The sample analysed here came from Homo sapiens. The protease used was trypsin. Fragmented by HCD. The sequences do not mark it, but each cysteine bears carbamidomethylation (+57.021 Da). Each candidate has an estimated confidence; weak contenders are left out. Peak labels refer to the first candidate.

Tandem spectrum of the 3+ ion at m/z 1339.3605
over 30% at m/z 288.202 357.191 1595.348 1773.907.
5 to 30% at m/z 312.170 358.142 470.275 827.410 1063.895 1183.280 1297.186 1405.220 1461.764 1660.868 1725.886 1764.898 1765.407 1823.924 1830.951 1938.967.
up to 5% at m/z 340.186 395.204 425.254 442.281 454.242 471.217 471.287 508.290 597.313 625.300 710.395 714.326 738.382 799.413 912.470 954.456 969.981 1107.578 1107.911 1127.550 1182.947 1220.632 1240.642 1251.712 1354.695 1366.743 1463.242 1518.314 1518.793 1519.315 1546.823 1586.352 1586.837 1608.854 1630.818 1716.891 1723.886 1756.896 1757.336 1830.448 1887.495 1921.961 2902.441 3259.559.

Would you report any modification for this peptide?
No, none.

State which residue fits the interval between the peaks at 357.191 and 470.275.
It works out to 113.084, which fits leucine or isoleucine (L/I) (residue mass 113.084).

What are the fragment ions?
y2 +LR	288.202
y5 +HGD	597.313
y6 +L	710.395
y14	1823.924
y14 2+	912.470
y15 +D	1938.967
y15 2+	969.981
y18 2+ +SLD	1127.550
y20 2+ +LL	1240.642
y21 2+ +I	1297.186
y22 2+ +D	1354.695
y23 2+ +T	1405.220
y24 2+ +I	1461.764
y25 2+ +L	1518.314
y26 2+ +G	1546.823
y27 2+ +P	1595.348
y28 2+ +M	1660.868
y30 2+ +PE	1773.907
y31 2+ +L	1830.448
y31 3+	1220.632
b3 +GWL	357.191
b4 +L	470.275
b7 +PEM	827.410
y15-NH3	1921.961
y27-H2O 2+	1586.352
y27-NH3 2+	1586.837
y29-NH3 2+	1716.891
y30-H2O 2+	1764.898
y30-NH3 2+	1765.407
b14-H2O	1518.793
a4	442.281
a7	799.413
LPE internal	340.186
PEM internal	358.142
PEMPGL internal	625.300
y31 2+ isotope	1830.951

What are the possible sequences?
  GWLLPEMPGLITDILLSLDDRFLYFSNWLHGDLR, 99%